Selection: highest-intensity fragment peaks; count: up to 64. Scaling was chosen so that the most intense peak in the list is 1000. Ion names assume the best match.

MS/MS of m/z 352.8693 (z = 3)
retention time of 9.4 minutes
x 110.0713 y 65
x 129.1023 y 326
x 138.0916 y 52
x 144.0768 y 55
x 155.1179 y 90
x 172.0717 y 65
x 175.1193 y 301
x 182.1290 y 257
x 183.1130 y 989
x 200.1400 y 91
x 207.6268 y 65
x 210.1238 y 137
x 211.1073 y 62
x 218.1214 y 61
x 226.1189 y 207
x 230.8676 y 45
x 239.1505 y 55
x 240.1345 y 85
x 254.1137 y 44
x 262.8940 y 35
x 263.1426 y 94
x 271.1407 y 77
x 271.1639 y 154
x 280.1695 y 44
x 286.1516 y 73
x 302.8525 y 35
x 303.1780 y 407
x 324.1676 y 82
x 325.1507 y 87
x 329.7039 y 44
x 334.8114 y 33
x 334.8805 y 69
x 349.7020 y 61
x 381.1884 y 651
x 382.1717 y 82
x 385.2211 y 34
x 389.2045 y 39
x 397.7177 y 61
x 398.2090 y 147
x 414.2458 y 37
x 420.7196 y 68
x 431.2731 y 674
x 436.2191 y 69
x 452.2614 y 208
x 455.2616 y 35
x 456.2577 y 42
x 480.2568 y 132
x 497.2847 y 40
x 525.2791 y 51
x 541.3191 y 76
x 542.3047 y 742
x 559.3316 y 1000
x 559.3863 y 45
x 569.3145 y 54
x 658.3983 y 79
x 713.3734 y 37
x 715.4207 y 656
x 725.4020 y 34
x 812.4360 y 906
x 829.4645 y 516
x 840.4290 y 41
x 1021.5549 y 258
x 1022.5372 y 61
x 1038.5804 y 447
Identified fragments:
y1 +R: 175.1193
y2 +Q: 303.1780
y3 +K: 431.2731
y4 +Q: 559.3316
y4 2+: 280.1695
y5 +V: 658.3983
y5 2+: 329.7039
y6 +G: 715.4207
y7 +N: 829.4645
y2-NH3: 286.1516
y3-NH3: 414.2458
y3-NH3 2+: 207.6268
y4-H2O: 541.3191
y4-NH3: 542.3047
y6-NH3 2+: 349.7020
y7-NH3: 812.4360
y8-NH3 2+: 456.2577
b2-H2O: 210.1238
b2-NH3: 211.1073
b3-H2O: 324.1676
b3-NH3: 325.1507
b4-H2O: 381.1884
b4-NH3: 382.1717
b5-H2O: 480.2568
a2: 200.1400
internal-NG-CO: 144.0768
internal-NG: 172.0717
internal-VNG: 271.1407
internal-QKQ: 385.2211
Proposed peptide: QVNGVQKQR (confidence 99%)
Chemical formula: C43H77N17O14 | Calculated mass: 1055.5836 Da | Matched intensity: 62% | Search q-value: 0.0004 | Source protein: Transcription factor ATOH1 (ATOH1, Q92858) | Species: Homo sapiens

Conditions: Taxonomy: Homo sapiens. Take into account that no protease digestion was applied to these peptides. Analysis was carried out on Orbitrap Ascend.